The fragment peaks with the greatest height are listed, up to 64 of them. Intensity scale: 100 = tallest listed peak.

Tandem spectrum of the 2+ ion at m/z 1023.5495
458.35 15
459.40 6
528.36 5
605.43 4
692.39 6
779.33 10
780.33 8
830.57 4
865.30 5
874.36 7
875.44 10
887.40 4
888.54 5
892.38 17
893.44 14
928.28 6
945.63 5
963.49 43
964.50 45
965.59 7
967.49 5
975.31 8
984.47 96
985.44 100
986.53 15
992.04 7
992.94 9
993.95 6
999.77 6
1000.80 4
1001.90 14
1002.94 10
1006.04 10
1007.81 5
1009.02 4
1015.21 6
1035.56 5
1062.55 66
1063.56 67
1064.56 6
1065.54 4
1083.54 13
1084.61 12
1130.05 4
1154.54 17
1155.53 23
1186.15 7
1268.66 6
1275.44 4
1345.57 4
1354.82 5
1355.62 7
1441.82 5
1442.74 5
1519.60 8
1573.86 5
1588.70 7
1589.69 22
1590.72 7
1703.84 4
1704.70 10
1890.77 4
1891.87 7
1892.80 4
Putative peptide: [+229.1629]-IDFSSIAVPGTSNPQQR
Match confidence: 0.99
Elemental formula: C86[13C]4H145N24[15N]O29
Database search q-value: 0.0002
Protein: Protein DDI1 homolog 2 (Ddi2, A2ADY9)
Organism: Mus musculus
Precursor neutral mass: 2045.084 Da
Assignments:
- 458.35: b2
- 459.40: b2 isotope
- 528.36: y4
- 605.43: b3
- 692.39: b4
- 779.33: b5
- 830.57: y7
- 874.36: b6-H2O
- 875.44: b6-NH3
- 887.40: y8
- 892.38: b6
- 945.63: b7-H2O
- 963.49: b7
- 967.49: y9-NH3
- 984.47: y9
- 1062.55: b8
- 1083.54: y10
- 1154.54: y11
- 1441.82: y14
- 1442.74: y14 isotope
- 1588.70: y15
- 1703.84: y16

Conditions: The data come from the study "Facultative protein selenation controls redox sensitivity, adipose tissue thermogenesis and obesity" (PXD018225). Material from Mus musculus was analysed. Digest: trypsin. The instrument was LTQ Orbitrap Velos, and the fragmentation method was CID. The fragment scans are low resolution (about ±0.5 m/z).